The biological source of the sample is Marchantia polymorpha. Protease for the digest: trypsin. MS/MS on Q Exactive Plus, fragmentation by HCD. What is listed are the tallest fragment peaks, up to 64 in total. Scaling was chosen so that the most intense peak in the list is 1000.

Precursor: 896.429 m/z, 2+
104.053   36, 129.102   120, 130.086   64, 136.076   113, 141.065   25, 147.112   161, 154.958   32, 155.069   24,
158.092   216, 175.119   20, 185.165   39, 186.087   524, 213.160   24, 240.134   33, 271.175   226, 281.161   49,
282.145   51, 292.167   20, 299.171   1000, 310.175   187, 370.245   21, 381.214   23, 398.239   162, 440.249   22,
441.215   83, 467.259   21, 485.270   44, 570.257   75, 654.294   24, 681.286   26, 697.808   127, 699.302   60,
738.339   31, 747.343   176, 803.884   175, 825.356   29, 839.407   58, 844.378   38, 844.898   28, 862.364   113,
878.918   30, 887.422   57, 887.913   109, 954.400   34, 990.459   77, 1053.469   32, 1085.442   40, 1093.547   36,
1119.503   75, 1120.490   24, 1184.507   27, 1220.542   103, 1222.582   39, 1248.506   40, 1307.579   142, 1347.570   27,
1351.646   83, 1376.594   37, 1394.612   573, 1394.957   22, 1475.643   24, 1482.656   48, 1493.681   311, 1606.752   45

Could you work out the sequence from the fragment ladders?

The precursor ion (m/z 896.429, charge 2+) has a neutral mass of 1790.843 Da.

The y series goes from the C-terminus, and its starting value is water plus a proton (19.018):
y1 147.112: +128.094 = K
y2 310.175: +163.063 = Y
y3 441.215: +131.040 = M
y4 570.257: +129.042 = E
y5 699.302: +129.045 = E
y6 862.364: +163.062 = Y
y7 990.459: +128.095 = K
y8 1119.503: +129.044 = E
y9 1220.542: +101.039 = T
y10 1307.579: +87.037 = S
y11 1394.612: +87.033 = S
y12 1493.681: +99.069 = V
y13 1606.752: +113.071 = L/I
Final y -> MH+: 185.10 = a mass that would fit A + N, or G + K, or G + Q

b ladder (N-terminus first), start = proton (1.007):
b2 186.087: +185.080 = a mass that would fit A + N, or G + Q
b3 299.171: +113.084 = L/I
b4 398.239: +99.068 = V
b5 485.270: +87.031 = S
b ion 1093.547: +608.277 = a gap, not read here
b ion 1222.582: +129.035 = E

The steps fix (185.080 Da)LVSSTEKYEEMYK, where a mass stands for residues that they leave open. L stands for leucine or isoleucine, which have the same mass.

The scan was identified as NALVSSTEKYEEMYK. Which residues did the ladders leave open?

185.080: NA, 185.080 by calculation
Total: 1790.840 Da calculated, 1790.843 Da from the precursor.

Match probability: 0.99
Peak annotations: immonium M 104.05, y1-H2O 129.10, y1-NH3 130.09, immonium Y 136.08, y1 147.11, a2 158.09, LV-CO internal 185.17, b2 186.09, LV internal 213.16, a3 271.18, b3-H2O 281.16, b3-NH3 282.15, y2-H2O 292.17, b3 299.17, y2 310.18, a4 370.25, b4-NH3 381.21, b4 398.24, y3 441.22, b5-H2O 467.26, b5 485.27, y4 570.26, y10(2+) 654.29, y5-H2O 681.29, y11(2+) 697.81, y5 699.30, y12-H2O(2+) 738.34, y12(2+) 747.34, y13(2+) 803.88, y14(2+) 839.41, y6 862.36, parent-H2O(2+) 887.42, parent-NH3(2+) 887.91, y7 990.46, b10 1093.55, y8 1119.50, y9 1220.54, b11 1222.58, y10 1307.58, b12 1351.65, y11-H2O 1376.59, y11 1394.61, y12 1493.68, y13 1606.75